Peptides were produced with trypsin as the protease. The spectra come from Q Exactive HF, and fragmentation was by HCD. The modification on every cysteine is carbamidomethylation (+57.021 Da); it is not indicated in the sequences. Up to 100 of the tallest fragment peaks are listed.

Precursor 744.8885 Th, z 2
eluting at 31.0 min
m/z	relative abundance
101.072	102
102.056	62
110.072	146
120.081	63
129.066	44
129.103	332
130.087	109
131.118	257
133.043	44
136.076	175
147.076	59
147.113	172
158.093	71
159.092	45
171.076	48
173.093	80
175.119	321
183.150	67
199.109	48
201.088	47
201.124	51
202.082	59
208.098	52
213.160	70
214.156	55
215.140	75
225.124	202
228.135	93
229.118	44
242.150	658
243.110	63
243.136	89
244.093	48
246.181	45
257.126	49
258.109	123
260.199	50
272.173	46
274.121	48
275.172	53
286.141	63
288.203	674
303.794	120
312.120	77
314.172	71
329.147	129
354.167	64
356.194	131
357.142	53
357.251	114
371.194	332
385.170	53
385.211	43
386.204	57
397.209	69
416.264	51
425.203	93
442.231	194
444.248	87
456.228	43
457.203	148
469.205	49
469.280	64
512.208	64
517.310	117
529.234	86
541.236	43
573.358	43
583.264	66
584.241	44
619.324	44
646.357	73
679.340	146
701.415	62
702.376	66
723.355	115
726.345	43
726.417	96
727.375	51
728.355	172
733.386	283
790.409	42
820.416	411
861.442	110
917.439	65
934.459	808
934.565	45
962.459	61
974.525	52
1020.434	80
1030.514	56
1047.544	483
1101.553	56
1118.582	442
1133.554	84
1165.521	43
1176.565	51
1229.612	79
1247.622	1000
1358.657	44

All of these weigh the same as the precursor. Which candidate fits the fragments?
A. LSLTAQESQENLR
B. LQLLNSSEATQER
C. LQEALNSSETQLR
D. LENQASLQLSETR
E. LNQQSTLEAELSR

C = LQEALNSSETQLR.

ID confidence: confident, 99%
Peak assignments:
| m/z | ion |
|---|---|
| 101.072 | imm. Q |
| 102.056 | imm. E |
| 158.093 | y1-NH3 |
| 173.093 | int EA-CO |
| 175.119 | y1 |
| 201.088 | int EA |
| 202.082 | int NS |
| 214.156 | a2 |
| 225.124 | b2-NH3 |
| 228.135 | int LN |
| 242.150 | b2 |
| 258.109 | int QE |
| 288.203 | y2 |
| 314.172 | int EAL |
| 329.147 | int QEA |
| 354.167 | b3-NH3 |
| 371.194 | b3 |
| 386.204 | int ALNS |
| 416.264 | y3 |
| 425.203 | b4-NH3 |
| 442.231 | b4 |
| 517.310 | y4 |
| 646.357 | y5 |
| 679.340 | y12-H2O^2+ |
| 733.386 | y6 |
| 820.416 | y7 |
| 917.439 | y8-NH3 |
| 934.459 | y8 |
| 1030.514 | y9-NH3 |
| 1047.544 | y9 |
| 1101.553 | y10-NH3 |
| 1118.582 | y10 |
| 1229.612 | y11-H2O |
| 1247.622 | y11 |
| 1358.657 | y12-NH3 |